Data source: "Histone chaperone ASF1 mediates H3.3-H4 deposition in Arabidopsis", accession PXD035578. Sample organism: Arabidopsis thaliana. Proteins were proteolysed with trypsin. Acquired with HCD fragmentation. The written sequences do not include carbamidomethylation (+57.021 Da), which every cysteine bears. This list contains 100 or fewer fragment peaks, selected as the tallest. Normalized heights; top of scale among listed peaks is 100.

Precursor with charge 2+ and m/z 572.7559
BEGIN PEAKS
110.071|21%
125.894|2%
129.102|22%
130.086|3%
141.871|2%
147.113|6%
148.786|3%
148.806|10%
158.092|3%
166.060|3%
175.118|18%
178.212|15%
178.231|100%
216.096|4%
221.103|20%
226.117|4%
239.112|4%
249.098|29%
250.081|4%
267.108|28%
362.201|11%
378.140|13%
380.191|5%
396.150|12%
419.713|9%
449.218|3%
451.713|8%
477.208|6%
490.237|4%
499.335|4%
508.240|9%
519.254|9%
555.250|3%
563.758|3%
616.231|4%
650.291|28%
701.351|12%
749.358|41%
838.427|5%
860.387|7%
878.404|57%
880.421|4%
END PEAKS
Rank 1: EHEVMSQER
Est. probability: 99%
Chemical formula: C45H73N15O18S
Theoretical neutral mass: 1143.4979 Da
Precursor mass error: -0.5 ppm
Matched intensity: 52%
Backbone bonds with an ion: 6 of 8
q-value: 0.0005
Measured neutral mass: 1143.497 Da
Ion assignments: 878.404 [y7] | 749.358 [y6] | 249.098 [b2-H2O] | 267.108 [b2] | 650.291 [y5] | 110.071 [immonium H] | 175.118 [y1] | 378.140 [b3-H2O] | 396.150 [b3] | 519.254 [y4] | 508.240 [y8++] | 860.387 [y7-H2O] | 477.208 [b4-H2O] | 239.112 [a2] | 216.096 [SQ internal] | 563.758 [p-H2O++] | 158.092 [y1-NH3]